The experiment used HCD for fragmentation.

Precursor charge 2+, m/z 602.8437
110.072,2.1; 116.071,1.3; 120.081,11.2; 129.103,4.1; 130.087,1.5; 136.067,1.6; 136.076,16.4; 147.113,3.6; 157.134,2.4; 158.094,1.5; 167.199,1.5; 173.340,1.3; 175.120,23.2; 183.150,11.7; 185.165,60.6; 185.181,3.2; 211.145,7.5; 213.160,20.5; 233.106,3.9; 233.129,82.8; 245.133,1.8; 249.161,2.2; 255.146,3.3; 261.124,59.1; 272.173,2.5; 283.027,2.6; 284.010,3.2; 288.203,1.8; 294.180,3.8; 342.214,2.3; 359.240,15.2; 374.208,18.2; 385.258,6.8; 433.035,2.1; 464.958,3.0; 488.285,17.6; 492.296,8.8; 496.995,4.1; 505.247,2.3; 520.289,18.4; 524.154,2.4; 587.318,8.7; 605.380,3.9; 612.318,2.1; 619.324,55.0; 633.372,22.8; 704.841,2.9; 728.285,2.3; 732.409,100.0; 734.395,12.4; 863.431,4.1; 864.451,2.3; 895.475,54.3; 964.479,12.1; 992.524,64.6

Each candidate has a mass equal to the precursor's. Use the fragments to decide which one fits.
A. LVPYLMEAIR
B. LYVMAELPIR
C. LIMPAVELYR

A
How many b and y ions does each candidate match? 9 for A, 3 for B and 1 for C.

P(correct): 0.99
Explained peaks: {"136.076": "immonium Y", "158.094": "y1-NH3", "175.120": "y1", "185.165": "a2", "213.160": "b2", "233.129": "int(PY-CO)", "245.133": "int(LM)", "261.124": "int(PY)", "288.203": "y2", "342.214": "y3-NH3", "359.240": "y3", "374.208": "int(PYL)", "488.285": "y4", "505.247": "int(PYLM)", "619.324": "y5", "732.409": "y6", "895.475": "y7", "992.524": "y8"}